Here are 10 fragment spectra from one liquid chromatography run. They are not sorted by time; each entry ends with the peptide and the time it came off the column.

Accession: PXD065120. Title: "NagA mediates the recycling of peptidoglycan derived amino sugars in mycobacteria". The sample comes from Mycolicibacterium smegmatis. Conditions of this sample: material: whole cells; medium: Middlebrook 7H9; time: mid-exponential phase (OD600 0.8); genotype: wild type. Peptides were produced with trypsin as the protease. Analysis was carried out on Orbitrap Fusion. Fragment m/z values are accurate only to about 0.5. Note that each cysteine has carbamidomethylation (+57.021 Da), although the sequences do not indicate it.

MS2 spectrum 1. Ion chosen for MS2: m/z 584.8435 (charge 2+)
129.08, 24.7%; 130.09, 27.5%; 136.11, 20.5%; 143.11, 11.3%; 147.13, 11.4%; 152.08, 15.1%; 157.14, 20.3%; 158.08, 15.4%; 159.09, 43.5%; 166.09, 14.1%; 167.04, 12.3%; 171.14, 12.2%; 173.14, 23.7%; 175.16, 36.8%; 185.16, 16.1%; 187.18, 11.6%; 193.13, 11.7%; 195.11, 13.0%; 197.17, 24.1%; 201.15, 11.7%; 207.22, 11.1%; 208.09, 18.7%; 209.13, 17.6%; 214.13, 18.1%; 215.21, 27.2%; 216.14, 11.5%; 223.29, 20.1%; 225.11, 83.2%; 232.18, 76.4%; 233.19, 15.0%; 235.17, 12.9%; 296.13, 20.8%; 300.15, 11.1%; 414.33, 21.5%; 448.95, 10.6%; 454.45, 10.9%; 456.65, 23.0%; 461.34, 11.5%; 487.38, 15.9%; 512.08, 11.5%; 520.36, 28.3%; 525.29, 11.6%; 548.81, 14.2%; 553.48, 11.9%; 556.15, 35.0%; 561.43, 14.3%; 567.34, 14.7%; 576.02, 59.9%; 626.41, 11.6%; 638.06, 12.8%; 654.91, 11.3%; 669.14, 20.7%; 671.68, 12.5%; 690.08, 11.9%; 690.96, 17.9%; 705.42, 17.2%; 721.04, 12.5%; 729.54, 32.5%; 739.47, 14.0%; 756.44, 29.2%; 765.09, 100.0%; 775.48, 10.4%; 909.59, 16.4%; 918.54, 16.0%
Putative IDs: {"ELGLIRPSAGR": "99%"}
Peak identities: 175.16 = y1 | 232.18 = y2 | 487.38 = y5 | 756.44 = y7 | 520.36 = y10(2+) | 300.15 = b3 | 157.14 = y1-H2O | 214.13 = y2-H2O | 626.41 = y6-NH3 | 739.47 = y7-NH3 | 225.11 = b2-H2O | 215.21 = a2 | 909.59 = y9-NH3 or a9 | 576.02 = p-H2O(2+)
Recorded at 34.2 min

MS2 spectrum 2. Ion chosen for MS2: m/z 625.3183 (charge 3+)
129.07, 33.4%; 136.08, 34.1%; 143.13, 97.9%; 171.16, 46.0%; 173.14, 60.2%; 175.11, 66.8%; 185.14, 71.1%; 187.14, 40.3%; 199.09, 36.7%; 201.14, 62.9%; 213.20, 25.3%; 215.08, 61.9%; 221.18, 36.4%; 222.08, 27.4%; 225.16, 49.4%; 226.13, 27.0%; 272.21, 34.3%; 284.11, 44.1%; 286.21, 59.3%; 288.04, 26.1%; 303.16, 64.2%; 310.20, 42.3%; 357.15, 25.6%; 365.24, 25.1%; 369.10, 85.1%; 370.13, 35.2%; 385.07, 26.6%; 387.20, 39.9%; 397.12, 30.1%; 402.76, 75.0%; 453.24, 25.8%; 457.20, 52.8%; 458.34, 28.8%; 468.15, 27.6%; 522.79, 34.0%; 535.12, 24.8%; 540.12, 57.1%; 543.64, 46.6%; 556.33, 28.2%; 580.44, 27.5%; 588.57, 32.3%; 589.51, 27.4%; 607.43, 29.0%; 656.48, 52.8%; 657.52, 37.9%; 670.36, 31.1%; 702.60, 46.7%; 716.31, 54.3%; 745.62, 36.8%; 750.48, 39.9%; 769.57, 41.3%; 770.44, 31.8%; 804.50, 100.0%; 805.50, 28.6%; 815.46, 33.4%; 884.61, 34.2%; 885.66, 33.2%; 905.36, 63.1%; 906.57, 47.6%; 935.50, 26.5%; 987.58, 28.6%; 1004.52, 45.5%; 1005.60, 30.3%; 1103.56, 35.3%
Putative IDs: {"EGDLADGIVVTPSHNPPR": "99%"}
Peak identities: 175.11 = y1 | 272.21 = y2 | 369.10 = y3 | 804.50 = y7 | 905.36 = y8 | 453.24 = y8(2+) | 1004.52 = y9 | 1103.56 = y10 | 187.14 = b2 | 987.58 = y9-NH3 | 468.15 = b5-H2O | 805.50 = y7 isotope | 1005.60 = y9 isotope
Recorded at 45.9 min

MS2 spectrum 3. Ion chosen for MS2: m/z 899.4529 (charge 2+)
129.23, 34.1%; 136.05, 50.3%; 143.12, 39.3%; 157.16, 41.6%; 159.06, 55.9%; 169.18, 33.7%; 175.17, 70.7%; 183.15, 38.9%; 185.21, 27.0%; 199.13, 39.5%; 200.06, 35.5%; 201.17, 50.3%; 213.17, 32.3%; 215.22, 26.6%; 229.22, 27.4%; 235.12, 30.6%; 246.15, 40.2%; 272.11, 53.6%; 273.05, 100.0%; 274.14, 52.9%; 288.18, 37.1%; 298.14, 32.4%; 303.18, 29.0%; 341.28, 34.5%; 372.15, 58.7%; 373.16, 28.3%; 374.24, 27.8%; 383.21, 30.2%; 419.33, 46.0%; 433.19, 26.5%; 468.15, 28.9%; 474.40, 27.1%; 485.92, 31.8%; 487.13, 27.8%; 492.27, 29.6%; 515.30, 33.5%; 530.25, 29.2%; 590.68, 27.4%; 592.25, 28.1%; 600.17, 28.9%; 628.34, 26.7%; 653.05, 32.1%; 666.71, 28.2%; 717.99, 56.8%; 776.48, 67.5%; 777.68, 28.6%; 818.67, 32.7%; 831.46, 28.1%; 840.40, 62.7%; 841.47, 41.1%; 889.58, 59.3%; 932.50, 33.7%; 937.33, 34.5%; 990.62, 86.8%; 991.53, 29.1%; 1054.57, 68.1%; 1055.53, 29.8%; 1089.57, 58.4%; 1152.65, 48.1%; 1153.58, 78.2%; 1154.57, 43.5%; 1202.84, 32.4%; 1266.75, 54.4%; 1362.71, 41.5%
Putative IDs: {"TGNVCLVTLGLNM(+15.99)FSR": "99%"}
Peak identities: 175.17 = y1 | 840.40 = y7 | 1054.57 = y9 | 1153.58 = y10 | 1266.75 = y11 | 159.06 = b2 | 273.05 = b3 | 372.15 = b4 | 157.16 = y1-H2O | 628.34 = b6-NH3 | 841.47 = y7 isotope | 1055.53 = y9 isotope | 1154.57 = y10 isotope
Recorded at 90.3 min

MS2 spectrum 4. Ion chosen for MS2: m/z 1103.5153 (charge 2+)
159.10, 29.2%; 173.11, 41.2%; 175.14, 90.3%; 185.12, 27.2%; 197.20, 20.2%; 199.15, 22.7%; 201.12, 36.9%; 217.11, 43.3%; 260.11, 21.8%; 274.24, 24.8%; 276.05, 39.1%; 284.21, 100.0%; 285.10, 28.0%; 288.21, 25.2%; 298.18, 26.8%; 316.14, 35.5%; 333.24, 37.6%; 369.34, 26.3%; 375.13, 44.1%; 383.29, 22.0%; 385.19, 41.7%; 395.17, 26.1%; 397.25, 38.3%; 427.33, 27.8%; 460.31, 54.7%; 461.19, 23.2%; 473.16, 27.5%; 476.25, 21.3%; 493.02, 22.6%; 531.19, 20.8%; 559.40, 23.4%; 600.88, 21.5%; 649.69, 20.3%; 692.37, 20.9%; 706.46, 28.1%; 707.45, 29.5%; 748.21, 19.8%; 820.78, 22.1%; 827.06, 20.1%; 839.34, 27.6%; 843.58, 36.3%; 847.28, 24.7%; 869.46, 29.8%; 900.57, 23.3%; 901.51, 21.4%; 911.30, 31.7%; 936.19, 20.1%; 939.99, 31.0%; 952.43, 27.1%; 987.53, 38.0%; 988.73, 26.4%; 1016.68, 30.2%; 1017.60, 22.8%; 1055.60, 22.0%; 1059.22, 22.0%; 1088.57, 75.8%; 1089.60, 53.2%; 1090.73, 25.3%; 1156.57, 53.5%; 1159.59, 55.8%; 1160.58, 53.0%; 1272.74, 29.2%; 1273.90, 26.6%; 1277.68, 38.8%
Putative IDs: {"SLDCVDDELATSGHFVWVR": "99%"}
Peak identities: 175.14 = y1 | 274.24 = y2 | 460.31 = y3 | 559.40 = y4 | 706.46 = y5 | 843.58 = y6 | 900.57 = y7 | 987.53 = y8 | 1088.57 = y9 | 1159.59 = y10 | 1272.74 = y11 | 201.12 = b2 | 316.14 = b3 | 476.25 = b4 | 1016.68 = b18(2+) | 298.18 = b3-H2O | 173.11 = a2 | 288.21 = a3 | 159.10 = immonium W | 461.19 = y3 isotope | 1089.60 = y9 isotope | 1273.90 = y11 isotope
Recorded at 85.0 min

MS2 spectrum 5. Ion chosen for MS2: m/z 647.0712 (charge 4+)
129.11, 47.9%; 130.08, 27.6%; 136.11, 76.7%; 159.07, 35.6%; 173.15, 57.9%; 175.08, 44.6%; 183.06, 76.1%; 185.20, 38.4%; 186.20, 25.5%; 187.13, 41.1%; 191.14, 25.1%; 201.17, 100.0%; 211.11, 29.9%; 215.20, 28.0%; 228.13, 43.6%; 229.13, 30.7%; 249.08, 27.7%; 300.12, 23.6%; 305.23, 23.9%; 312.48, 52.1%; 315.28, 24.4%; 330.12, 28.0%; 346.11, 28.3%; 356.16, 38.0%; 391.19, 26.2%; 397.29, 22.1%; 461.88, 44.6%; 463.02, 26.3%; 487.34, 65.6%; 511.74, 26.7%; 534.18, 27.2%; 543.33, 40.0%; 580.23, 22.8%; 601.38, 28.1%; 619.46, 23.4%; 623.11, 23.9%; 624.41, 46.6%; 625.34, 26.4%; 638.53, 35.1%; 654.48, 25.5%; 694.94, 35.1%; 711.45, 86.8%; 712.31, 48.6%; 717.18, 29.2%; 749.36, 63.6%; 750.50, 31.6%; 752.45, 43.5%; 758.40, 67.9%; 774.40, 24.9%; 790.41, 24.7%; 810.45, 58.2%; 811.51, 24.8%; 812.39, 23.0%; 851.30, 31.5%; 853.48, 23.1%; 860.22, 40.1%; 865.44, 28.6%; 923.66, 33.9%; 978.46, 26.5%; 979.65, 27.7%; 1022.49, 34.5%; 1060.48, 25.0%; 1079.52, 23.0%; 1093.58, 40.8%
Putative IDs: {"LNYLDDHDFDSDIVLVSHGAAIR": "99%"}
Peak identities: 175.08 = y1 | 487.34 = y5 | 624.41 = y6 | 711.45 = y7 | 810.45 = y8 | 923.66 = y9 | 1022.49 = y10 | 511.74 = y10(2+) | 534.18 = y15(3+) | 694.94 = y19(3+) | 228.13 = b2 | 391.19 = b3 | 619.46 = b5 | 211.11 = b2-NH3 | 601.38 = b5-H2O | 853.48 = b7-H2O | 136.11 = immonium Y | 712.31 = y7 isotope | 811.51 = y8 isotope
Recorded at 86.3 min

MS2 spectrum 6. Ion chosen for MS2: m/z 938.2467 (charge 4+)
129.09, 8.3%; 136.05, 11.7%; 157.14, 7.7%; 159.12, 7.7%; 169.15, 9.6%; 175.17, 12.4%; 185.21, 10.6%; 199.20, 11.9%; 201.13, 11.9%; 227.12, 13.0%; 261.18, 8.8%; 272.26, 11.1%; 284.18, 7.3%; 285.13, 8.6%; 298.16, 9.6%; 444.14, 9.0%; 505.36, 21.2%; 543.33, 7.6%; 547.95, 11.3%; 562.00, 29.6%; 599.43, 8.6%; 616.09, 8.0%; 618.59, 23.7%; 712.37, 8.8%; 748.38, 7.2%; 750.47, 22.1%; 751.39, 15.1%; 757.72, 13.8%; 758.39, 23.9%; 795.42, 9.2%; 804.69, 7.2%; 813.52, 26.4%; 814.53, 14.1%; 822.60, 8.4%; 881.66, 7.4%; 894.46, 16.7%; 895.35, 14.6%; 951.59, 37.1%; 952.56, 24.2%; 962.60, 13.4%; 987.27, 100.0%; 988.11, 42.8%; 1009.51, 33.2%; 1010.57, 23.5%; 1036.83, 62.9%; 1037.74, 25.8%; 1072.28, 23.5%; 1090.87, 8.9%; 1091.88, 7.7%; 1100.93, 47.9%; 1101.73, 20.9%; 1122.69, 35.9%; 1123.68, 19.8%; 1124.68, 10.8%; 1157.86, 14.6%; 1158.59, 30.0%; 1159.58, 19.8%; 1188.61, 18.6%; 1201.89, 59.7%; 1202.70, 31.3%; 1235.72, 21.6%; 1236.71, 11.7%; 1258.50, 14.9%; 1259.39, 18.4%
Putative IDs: {"IAINYHTPVIILSDGAVANGSEPWRIPDITTYPR": "99%"}
Peak identities: 175.17 = y1 | 272.26 = y2 | 750.47 = y6 | 962.60 = y8 | 822.60 = y13(2+) | 894.46 = y15(2+) | 951.59 = y16(2+) | 987.27 = y17(2+) | 1036.83 = y18(2+) | 1072.28 = y19(2+) | 1100.93 = y20(2+) | 1201.89 = y22(2+) | 1258.50 = y23(2+) | 185.21 = b2 | 298.16 = b3 | 712.37 = b6 | 813.52 = b7 | 1009.51 = b9 | 505.36 = b9(2+) | 1122.69 = b10 | 562.00 = b10(2+) | 1235.72 = b11 | 618.59 = b11(2+) | 804.69 = b15(2+) | 795.42 = b7-H2O | 136.05 = immonium Y | 159.12 = immonium W | 814.53 = b7 isotope | 1123.68 = b10 isotope | 1236.71 = b11 isotope
Recorded at 102.0 min

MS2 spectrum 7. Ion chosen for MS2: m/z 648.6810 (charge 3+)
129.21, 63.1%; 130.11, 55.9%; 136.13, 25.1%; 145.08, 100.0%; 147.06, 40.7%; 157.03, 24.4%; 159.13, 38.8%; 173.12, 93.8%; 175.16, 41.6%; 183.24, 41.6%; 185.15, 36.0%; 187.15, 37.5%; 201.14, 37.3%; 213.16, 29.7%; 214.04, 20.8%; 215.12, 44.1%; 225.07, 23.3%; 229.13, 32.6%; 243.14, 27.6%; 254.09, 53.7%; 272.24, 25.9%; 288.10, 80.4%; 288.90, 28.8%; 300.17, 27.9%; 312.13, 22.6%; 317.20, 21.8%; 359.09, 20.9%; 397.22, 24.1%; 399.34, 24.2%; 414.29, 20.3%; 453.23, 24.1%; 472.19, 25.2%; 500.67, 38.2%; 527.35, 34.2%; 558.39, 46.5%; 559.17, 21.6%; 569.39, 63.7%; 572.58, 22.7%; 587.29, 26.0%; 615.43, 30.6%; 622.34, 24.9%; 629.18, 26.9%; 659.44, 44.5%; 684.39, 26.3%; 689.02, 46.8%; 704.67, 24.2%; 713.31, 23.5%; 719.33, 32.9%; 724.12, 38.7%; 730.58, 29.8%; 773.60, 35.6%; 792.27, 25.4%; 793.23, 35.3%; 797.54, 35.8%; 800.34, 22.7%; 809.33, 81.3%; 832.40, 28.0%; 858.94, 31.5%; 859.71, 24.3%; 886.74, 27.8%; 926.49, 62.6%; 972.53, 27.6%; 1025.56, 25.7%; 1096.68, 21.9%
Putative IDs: {"TADVDAAAKEIEATGGAIIK": "99%"}
Peak identities: 147.06 = y1 | 187.15 = y3(2+) | 558.39 = y6 | 659.44 = y7 | 730.58 = y8 | 615.43 = y12(2+) | 886.74 = y18(2+) | 173.12 = b2 | 288.10 = b3 | 129.21 = y1-H2O | 145.08 = a2 | 972.53 = b10 or y10
Recorded at 77.3 min

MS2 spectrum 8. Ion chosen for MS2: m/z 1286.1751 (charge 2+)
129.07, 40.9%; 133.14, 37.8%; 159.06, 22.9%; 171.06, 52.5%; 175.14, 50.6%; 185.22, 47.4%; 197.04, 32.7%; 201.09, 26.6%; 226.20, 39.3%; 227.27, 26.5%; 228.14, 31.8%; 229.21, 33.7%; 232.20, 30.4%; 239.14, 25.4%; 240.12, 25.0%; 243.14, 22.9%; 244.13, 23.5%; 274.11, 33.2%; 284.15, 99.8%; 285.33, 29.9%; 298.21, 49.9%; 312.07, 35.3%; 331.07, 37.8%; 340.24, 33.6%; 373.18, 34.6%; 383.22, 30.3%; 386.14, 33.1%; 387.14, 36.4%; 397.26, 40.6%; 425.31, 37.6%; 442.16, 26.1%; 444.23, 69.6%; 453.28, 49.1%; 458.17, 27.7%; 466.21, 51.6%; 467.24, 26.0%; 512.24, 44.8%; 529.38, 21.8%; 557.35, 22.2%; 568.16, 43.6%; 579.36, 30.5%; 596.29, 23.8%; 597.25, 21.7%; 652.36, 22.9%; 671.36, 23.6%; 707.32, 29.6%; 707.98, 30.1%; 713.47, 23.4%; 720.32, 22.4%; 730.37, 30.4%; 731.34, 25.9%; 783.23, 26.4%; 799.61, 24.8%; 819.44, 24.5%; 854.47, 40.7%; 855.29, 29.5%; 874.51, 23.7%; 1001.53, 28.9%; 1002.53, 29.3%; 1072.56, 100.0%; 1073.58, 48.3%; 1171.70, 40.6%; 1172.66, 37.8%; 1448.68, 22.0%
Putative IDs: {"VAILCPQNLDYLVAFFGALYAGR": "99%"}
Peak identities: 175.14 = y1 | 232.20 = y2 | 466.21 = y4 | 579.36 = y5 | 707.32 = y7 | 854.47 = y8 | 1001.53 = y9 | 1072.56 = y10 | 1171.70 = y11 | 171.06 = b2 | 284.15 = b3 | 397.26 = b4 | 557.35 = b5 | 529.38 = a5 | 1073.58 = y10 isotope | 1172.66 = y11 isotope
Recorded at 111.9 min

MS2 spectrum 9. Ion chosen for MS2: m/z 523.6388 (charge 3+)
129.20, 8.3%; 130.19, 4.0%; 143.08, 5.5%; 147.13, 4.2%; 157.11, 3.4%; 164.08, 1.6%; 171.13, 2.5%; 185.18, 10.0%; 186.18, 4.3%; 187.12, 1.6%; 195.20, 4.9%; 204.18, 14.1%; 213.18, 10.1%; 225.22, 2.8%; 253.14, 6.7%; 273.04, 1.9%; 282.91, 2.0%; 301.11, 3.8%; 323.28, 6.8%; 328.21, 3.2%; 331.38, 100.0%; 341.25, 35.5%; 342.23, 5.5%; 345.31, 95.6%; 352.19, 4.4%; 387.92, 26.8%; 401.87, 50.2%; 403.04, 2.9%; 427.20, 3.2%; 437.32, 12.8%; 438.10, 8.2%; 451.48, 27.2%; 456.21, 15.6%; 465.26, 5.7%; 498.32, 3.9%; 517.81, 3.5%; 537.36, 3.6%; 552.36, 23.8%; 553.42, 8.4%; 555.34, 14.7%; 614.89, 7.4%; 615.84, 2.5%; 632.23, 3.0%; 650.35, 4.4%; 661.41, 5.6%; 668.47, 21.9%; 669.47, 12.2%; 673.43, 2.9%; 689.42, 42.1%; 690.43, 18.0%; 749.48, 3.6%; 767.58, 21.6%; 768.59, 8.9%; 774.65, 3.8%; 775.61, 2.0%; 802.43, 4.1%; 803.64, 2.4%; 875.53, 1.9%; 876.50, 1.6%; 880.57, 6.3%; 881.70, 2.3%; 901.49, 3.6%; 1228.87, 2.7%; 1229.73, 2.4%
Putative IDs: {"AIRPGGHLVIVDHGK": "99%"}
Peak identities: 147.13 = y1 | 204.18 = y2 | 456.21 = y4 | 555.34 = y5 | 668.47 = y6 | 767.58 = y7 | 880.57 = y8 | 185.18 = b2 | 552.36 = b6 | 689.42 = b7 | 345.31 = b7(2+) | 802.43 = b8 | 401.87 = b8(2+) | 901.49 = b9 | 451.48 = b9(2+) | 129.20 = y1-H2O | 537.36 = y5-H2O | 650.35 = y6-H2O | 157.11 = a2 | 341.25 = y3 or b3 | 553.42 = b6 isotope | 669.47 = y6 isotope | 690.43 = b7 isotope | 768.59 = y7 isotope | 881.70 = y8 isotope
Recorded at 26.1 min

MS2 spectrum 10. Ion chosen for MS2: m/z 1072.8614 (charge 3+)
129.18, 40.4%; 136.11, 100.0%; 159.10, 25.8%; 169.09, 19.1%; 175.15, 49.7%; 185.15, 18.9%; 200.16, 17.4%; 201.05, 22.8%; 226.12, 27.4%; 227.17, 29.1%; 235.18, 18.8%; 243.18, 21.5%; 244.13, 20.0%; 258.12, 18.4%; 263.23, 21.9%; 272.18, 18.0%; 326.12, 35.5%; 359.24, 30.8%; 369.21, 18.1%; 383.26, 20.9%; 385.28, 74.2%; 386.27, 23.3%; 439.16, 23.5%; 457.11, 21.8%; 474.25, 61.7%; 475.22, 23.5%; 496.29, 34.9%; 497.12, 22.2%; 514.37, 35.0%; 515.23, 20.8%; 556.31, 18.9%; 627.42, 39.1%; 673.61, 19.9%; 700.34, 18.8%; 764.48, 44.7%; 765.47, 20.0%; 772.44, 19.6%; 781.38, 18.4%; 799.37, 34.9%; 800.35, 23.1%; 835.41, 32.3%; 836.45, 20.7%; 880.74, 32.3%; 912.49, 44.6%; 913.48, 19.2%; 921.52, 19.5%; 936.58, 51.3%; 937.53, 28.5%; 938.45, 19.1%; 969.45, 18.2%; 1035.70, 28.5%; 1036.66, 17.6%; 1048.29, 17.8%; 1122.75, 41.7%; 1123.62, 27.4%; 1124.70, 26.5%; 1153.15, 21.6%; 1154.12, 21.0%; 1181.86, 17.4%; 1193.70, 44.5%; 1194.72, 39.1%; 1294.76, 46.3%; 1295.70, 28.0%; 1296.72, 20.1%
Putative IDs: {"DKDDPEVIGYLEAENAYTASVTAHLEPLR": "99%"}
Peak identities: 175.15 = y1 | 385.28 = y3 | 514.37 = y4 | 627.42 = y5 | 764.48 = y6 | 835.41 = y7 | 936.58 = y8 | 1035.70 = y9 | 1122.75 = y10 | 1193.70 = y11 | 1294.76 = y12 | 1153.15 = y21(2+) | 359.24 = b3 | 474.25 = b4 | 700.34 = b6 | 799.37 = b7 | 912.49 = b8 | 969.45 = b9 | 880.74 = b16(2+) | 1048.29 = b19(2+) | 496.29 = y4-H2O | 226.12 = b2-H2O | 227.17 = b2-NH3 | 781.38 = b7-H2O | 457.11 = b4-NH3 or b8(2+) | 136.11 = immonium Y | 386.27 = y3 isotope | 475.22 = b4 isotope | 765.47 = y6 isotope | 800.35 = b7 isotope | 836.45 = y7 isotope | 913.48 = b8 isotope | 937.53 = y8 isotope | 1036.66 = y9 isotope | 1123.62 = y10 isotope | 1194.72 = y11 isotope
Recorded at 102.5 min